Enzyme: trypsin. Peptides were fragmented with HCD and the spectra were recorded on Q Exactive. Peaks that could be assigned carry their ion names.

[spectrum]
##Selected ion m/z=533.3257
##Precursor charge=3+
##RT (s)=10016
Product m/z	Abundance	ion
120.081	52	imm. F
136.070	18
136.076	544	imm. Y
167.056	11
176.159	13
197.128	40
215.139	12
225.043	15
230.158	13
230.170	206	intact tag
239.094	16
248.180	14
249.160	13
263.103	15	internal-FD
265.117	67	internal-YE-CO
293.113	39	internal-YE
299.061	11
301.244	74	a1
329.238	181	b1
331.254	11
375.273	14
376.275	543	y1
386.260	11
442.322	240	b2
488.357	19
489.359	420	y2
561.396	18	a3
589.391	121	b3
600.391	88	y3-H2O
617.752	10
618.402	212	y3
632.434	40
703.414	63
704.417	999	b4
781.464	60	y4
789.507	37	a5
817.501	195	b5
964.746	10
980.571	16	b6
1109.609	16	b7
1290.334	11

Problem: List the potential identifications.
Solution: (tmt)-VLFDIYEIK(tmt), 99%

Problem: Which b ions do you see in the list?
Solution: b1, b2, b3, b4, b5, b6 and b7.

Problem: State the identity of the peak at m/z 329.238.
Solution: Ion b1 is the peak at m/z 329.238: the first residue (V), charge 1+.

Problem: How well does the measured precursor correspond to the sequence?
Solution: Computed m/z 533.3250, giving +1.2 ppm error.